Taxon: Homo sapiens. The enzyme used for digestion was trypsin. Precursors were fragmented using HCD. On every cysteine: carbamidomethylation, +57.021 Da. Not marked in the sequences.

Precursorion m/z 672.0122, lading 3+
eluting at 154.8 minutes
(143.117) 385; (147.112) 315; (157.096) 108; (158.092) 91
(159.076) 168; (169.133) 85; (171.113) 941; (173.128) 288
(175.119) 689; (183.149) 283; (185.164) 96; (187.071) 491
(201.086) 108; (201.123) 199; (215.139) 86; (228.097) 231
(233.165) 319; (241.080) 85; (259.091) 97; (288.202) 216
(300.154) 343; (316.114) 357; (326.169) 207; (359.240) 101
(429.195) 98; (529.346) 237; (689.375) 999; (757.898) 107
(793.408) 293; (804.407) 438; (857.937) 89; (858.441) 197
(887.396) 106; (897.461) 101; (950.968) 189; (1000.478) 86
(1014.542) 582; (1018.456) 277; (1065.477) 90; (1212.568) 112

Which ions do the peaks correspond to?
175.12 is y1 | 288.20 is y2 | 359.24 is y3 | 529.35 is y5 | 689.38 is y6 | 804.41 is y7 | 1014.54 is y9 | 757.90 is y13++ | 793.41 is y14++ | 857.94 is y15++ | 950.97 is y17++ | 171.11 is b2 | 300.15 is b3 | 429.20 is b4 | 887.40 is b8 | 1000.48 is b9 | 158.09 is y1-NH3 | 143.12 is a2 | 159.08 is int. GE-CO | 187.07 is int. GE | 201.09 is int. EA | 241.08 is int. EE-H2O | 259.09 is int. EE | 316.11 is int. GEE | 326.17 is int. PLD

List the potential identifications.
{"LGEEAACRLPLDCGLALR": 0.99}